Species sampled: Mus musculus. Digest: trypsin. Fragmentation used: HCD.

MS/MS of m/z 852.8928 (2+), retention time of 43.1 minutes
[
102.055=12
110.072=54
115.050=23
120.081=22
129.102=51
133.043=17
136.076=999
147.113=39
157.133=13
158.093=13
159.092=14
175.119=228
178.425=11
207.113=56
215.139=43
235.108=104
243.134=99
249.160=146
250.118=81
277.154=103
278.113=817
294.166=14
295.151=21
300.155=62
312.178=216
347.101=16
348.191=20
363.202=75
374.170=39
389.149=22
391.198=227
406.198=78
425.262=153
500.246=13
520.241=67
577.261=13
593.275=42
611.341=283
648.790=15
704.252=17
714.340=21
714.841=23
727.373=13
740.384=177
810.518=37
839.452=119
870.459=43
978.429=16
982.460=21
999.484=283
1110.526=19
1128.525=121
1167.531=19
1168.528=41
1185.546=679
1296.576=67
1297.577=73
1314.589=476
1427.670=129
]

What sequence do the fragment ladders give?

The precursor appears at m/z 852.8928 with charge 2+; its neutral mass is 1703.771 Da.

Take water plus a proton (19.018) as the start and read the y series from the C-terminus:
y1 175.119: +156.101 = R
y2 312.178: +137.059 = H
y3 425.262: +113.084 = L/I
y4 611.341: +186.079 = W
y5 740.384: +129.043 = E
y6 839.452: +99.068 = V
y7 999.484: +160.032 = C(+57.02)
y8 1128.525: +129.041 = E
y9 1185.546: +57.021 = G
y10 1314.589: +129.043 = E
y11 1427.670: +113.081 = L/I
MH+ - last y ion: 277.11 = a mass that would fit N + Y

Stepping through the b ions from the N-terminus, beginning from a proton (1.007):
b? 115.050: +114.043 = possibly N, or G + G
b? 278.113: +163.063 = Y
b? 391.198: +113.085 = L/I
b? 520.241: +129.043 = E
b? 577.261: +57.020 = G

That gives <gap 114.043>YLEGEC[Carbamidomethyl]VEWLHR; these steps do not settle the rest. I and L are not distinguished.

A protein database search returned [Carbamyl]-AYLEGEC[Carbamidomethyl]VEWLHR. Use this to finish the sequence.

114.043 = [Carbamyl]-A (calculated 114.043)
Calculated mass 1703.773 Da; observed 1703.771 Da.

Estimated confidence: 85%
Fragment assignments: {"immonium E": 102.06, "immonium H": 110.07, "b1": 115.05, "immonium C(cam)": 133.04, "immonium Y": 136.08, "y1-17": 158.09, "immonium W": 159.09, "y1": 175.12, "int(LE-28)": 215.14, "int(LE)": 243.13, "int(YL-28)": 249.16, "a2": 250.12, "int(YL)": 277.15, "b2": 278.11, "y2-18": 294.17, "y2-17": 295.15, "int(LEG)": 300.16, "y2": 312.18, "int(GEC[Carbamidomethyl])": 347.10, "a3": 363.20, "int(EC[Carbamidomethyl]V)": 389.15, "b3": 391.20, "int(YLE)": 406.20, "y3": 425.26, "y7^2": 500.25, "b4": 520.24, "b5": 577.26, "y9^2": 593.28, "y4": 611.34, "y10-18^2": 648.79, "y11^2": 714.34, "y11^2 M+1": 714.84, "y5": 740.38, "y6": 839.45, "y7-17": 982.46, "y7": 999.48, "y8": 1128.53, "y9-18": 1167.53, "y9-17": 1168.53, "y9": 1185.55, "y10-18": 1296.58, "y10-18 M+1": 1297.58, "y10": 1314.59, "y11": 1427.67}